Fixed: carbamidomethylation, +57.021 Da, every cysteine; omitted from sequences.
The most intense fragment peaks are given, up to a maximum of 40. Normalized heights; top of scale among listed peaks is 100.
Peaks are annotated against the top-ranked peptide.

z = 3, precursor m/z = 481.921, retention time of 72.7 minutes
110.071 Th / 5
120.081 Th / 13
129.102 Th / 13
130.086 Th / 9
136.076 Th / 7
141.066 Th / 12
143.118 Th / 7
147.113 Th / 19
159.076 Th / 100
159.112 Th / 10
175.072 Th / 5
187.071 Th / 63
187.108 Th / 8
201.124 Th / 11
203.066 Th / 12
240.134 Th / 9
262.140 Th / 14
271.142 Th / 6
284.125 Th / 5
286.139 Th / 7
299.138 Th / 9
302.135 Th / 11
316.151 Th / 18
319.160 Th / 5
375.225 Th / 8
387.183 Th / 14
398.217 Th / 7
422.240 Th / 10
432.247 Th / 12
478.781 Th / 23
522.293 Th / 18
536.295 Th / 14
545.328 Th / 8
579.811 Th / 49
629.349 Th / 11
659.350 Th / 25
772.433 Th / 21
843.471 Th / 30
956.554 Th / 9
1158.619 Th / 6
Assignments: 110.071 -> imm(H) | 120.081 -> imm(F) | 129.102 -> y1-H2O | 130.086 -> y1-NH3 | 147.113 -> y1 | 159.076 -> a2 | 159.112 -> internal VS-CO | 175.072 -> internal SD-CO | 187.071 -> b2 | 187.108 -> internal VS | 203.066 -> internal SD | 262.140 -> y2 | 284.125 -> internal VSD-H2O | 286.139 -> b3 | 302.135 -> internal VSD | 316.151 -> internal SDL | 375.225 -> y3 | 398.217 -> internal LHF | 422.240 -> y7^2+ | 478.781 -> y8^2+ | 522.293 -> y4 | 536.295 -> y9^2+ | 579.811 -> y10^2+ | 629.349 -> y11^2+ | 659.350 -> y5 | 772.433 -> y6 | 843.471 -> y7 | 956.554 -> y8 | 1158.619 -> y10
Candidate: DAVSDLALHFLDK, probability 99%
Backbone bonds with an ion: 11 of 12
Protein: T-complex protein 1 subunit delta (PSYICH_LOCUS4729, A0A9P0GAJ2)
Protein positions: 301-313
Organism: Psylliodes chrysocephalus
Measured neutral mass: 1442.741 Da

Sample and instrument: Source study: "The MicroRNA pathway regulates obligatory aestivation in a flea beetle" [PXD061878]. The sample analysed here came from Psylliodes chrysocephalus. Sample conditions: material: whole body, adult females (pool of 4). For digestion, trypsin was used. Mass spectrometer: Q Exactive. Fragmentation method: HCD.